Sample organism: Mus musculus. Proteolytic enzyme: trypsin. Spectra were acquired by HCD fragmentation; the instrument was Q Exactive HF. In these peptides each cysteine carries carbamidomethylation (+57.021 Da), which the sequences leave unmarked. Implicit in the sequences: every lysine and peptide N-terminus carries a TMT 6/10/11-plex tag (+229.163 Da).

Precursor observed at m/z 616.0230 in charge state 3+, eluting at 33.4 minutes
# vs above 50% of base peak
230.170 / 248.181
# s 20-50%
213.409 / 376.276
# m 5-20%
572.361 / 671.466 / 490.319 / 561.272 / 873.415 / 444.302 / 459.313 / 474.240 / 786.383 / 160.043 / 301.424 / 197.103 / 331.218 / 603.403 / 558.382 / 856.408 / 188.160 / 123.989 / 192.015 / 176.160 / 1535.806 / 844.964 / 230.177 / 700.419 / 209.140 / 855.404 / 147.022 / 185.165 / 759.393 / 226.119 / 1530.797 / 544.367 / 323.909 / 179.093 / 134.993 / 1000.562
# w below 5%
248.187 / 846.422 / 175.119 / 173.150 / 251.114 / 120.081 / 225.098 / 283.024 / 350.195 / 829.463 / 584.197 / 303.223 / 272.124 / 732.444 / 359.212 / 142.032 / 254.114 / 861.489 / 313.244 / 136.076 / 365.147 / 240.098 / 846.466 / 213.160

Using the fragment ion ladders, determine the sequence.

The precursor is at m/z 616.0230, its charge is 3+, and its neutral mass is 1845.047 Da.

From a start of water plus a proton (19.018), the y ions read from the C-terminal end:
y1 376.276: +357.258 = K(+229.16)
y2 490.319: +114.043 = N
y3 603.403: +113.084 = L/I
y4 732.444: +129.041 = E
y5 861.489: +129.045 = E
Last y ion to MH+: 984.57 = a gap (residues unknown)

In the b series, reading runs from the N-terminus and begins at a proton (1.007):
b1 331.218: +330.211 = T with the terminal +229.16
b2 444.302: +113.084 = L/I
b3 572.361: +128.059 = Q
b4 700.419: +128.058 = Q
b5 829.463: +129.044 = E

The complement of y 861.489 lies 156.11 from b 829.463: R

The peptide assignment is TLQQEREELNK, for which the calculated mass is 1845.036 Da. The masses do not tell L from I, so that choice is not read from the ladders.

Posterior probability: 0.99
Identified fragments:
376.276 y1 +K
490.319 y2 +N
603.403 y3 +L
732.444 y4 +E
861.489 y5 +E
331.218 b1 +T
444.302 b2 +L
572.361 b3 +Q
700.419 b4 +Q
829.463 b5 +E
1000.562 y6-17
303.223 a1
544.367 a3
230.170 whole tag